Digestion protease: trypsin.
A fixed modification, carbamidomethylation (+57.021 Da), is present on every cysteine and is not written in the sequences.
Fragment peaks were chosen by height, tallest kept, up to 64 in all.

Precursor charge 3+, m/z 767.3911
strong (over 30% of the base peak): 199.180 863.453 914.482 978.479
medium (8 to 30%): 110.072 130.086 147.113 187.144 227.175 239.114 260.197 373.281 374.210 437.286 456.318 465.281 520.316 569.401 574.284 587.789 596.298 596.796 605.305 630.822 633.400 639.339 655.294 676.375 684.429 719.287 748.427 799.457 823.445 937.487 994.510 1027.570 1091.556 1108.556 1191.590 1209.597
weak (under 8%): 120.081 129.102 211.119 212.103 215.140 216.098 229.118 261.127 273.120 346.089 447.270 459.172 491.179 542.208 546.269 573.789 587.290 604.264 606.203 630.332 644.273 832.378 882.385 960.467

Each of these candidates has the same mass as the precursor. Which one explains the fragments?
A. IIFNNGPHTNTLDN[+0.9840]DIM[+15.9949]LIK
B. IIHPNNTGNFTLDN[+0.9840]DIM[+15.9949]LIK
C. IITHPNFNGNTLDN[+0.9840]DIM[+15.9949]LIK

Answer: C

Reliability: high
Assignments:
* 147.113 = y(1) +K
* 260.197 = y(2) +I
* 373.281 = y(3) +L
* 187.144 = y(3)++
* 520.316 = y(4) +M[+15.9949]
* 633.400 = y(5) +I
* 748.427 = y(6) +D
* 863.453 = y(7) +N[+0.9840]
* 978.479 = y(8) +D
* 1091.556 = y(9) +L
* 227.175 = b(2) +II
* 465.281 = b(4) +TH
* 676.375 = b(6) +PN
* 823.445 = b(7) +F
* 937.487 = b(8) +N
* 994.510 = b(9) +G
* 1108.556 = b(10) +N
* 1209.597 = b(11) +T
* 605.305 = b(11)++
* 129.102 = y(1)-H2O
* 130.086 = y(1)-NH3
* 456.318 = y(4)-CH4SO
* 569.401 = y(5)-CH4SO
* 684.429 = y(6)-CH4SO
* 799.457 = y(7)-CH4SO
* 914.482 = y(8)-CH4SO
* 960.467 = y(8)-H2O
* 1027.570 = y(9)-CH4SO
* 447.270 = b(4)-H2O
* 546.269 = b(10)-NH3++
* 1191.590 = b(11)-H2O
* 596.298 = b(11)-H2O++
* 596.796 = b(11)-NH3++
* 199.180 = a(2)
* 437.286 = a(4)
* 211.119 = int. TH-CO
* 212.103 = int. PN
* 215.140 = int. IT
* 216.098 = int. NT
* 229.118 = int. LD
* 239.114 = int. TH
* 261.127 = int. IM[+15.9949]
* 273.120 = int. GNT
* 346.089 = int. DN[+0.9840]D
* 374.210 = int. IM[+15.9949]L
* 459.172 = int. LDN[+0.9840]D
* 491.179 = int. N[+0.9840]DIM[+15.9949]
* 110.072 = imm. H
* 120.081 = imm. F